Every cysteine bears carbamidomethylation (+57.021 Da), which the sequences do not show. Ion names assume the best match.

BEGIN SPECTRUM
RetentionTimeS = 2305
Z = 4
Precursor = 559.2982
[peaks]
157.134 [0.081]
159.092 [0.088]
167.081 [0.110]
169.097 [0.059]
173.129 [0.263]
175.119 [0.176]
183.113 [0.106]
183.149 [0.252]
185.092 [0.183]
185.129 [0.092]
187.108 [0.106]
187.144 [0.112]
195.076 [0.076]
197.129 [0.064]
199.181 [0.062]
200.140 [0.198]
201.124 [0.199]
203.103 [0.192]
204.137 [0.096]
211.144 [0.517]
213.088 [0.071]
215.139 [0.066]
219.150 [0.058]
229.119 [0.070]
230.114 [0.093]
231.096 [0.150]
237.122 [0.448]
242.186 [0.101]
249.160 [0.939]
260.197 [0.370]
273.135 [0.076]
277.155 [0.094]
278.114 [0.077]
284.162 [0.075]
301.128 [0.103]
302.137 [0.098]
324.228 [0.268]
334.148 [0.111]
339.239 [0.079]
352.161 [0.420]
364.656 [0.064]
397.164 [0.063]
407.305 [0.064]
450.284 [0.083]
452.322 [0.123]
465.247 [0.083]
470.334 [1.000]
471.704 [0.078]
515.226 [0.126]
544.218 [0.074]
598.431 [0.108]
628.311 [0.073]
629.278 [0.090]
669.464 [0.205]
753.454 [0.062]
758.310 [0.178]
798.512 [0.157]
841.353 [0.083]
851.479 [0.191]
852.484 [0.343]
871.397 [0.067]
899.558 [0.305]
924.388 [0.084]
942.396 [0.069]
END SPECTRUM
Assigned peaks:
260.197 y2 +LK
187.144 y3++ +L
470.334 y4 +P
598.431 y5 +K
669.464 y6 +A
798.512 y7 +E
899.558 y8 +T
450.284 y8++
277.155 b2 +YI
628.311 b5 +DVH
242.186 y2-H2O
452.322 y4-H2O
249.160 a2
302.137 internal-TEA
324.228 internal-PLL
339.239 internal-KPL
352.161 internal-DVH
465.247 internal-IDVH
515.226 internal-DVHY
544.218 internal-HYNE
Proposed sequence: YIDVHYNETTVTEAKPLLK
Confidence: very high
Elemental formula: C102H160N24O32; Monoisotopic mass: 2233.1630 Da; Mass error: +0.3 ppm; Matched intensity: 46%; Neutral mass: 2233.164 Da

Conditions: Enzyme used for proteolysis: trypsin. The method of fragmentation was HCD.